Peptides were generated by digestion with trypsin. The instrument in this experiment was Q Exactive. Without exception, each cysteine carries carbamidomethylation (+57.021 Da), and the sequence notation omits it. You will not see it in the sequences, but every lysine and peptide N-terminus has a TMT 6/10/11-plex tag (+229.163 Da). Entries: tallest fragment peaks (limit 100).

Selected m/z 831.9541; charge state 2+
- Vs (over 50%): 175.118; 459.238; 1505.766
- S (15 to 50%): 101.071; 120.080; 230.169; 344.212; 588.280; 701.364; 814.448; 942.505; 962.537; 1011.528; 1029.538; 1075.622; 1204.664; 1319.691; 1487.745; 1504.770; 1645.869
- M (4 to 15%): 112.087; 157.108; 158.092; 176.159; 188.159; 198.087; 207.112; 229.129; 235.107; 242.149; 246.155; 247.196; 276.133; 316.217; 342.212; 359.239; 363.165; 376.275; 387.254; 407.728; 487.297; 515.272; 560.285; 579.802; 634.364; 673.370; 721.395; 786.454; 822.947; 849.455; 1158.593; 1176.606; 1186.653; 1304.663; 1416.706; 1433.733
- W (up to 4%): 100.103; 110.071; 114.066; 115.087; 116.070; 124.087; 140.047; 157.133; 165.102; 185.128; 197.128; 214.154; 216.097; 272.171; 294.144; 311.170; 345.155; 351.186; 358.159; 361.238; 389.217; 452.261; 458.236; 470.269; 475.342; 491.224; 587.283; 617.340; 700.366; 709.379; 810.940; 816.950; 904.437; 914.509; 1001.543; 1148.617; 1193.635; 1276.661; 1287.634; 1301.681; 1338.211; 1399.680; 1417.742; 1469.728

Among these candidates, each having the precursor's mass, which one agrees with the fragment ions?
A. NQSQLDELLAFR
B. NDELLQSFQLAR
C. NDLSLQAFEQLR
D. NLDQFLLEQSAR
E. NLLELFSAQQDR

Answer: B (NDELLQSFQLAR). The matched b and y ions number 3 for A, 21 for B, 5 for C, 5 for D and 3 for E.

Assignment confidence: 0.99
Peak assignments: 101.07 = imm(Q) | 112.09 = imm(R-NH3) | 120.08 = imm(F) | 157.11 = y1-H2O | 157.13 = LA-CO internal | 158.09 = y1-NH3 | 175.12 = y1 | 185.13 = LA internal | 198.09 = QS-H2O internal | 207.11 = SF-CO internal | 214.15 = LQ-CO internal | 216.10 = QS internal | 229.13 = y2-NH3 | 230.17 = tag ion | 235.11 = SF internal | 242.15 = LQ internal | 246.16 = y2 | 276.13 = FQ internal | 316.22 = a1 | 342.21 = y3-NH3 | 344.21 = b1 | 345.16 = QSF-H2O internal | 358.16 = DEL internal | 359.24 = y3 | 363.17 = QSF internal | 389.22 = FQL internal | 459.24 = b2 | 470.27 = y4-NH3 | 487.30 = y4 | 491.22 = QSFQ internal | 560.29 = a3 | 588.28 = b3 | 617.34 = y5-NH3 | 634.36 = y5 | 673.37 = a4 | 701.36 = b4 | 721.40 = y6 | 786.45 = a5 | 814.45 = b5 | 822.95 = prec-H2O++ | 849.46 = y7 | 914.51 = a6 | 942.51 = b6 | 962.54 = y8 | 1001.54 = a7 | 1011.53 = b7-H2O | 1029.54 = b7 | 1075.62 = y9 | 1148.62 = a8 | 1158.59 = b8-H2O | 1176.61 = b8 | 1186.65 = y10-H2O | 1204.66 = y10 | 1276.66 = a9 | 1287.63 = b9-NH3 | 1301.68 = y11-H2O | 1304.66 = b9 | 1319.69 = y11 | 1417.74 = b10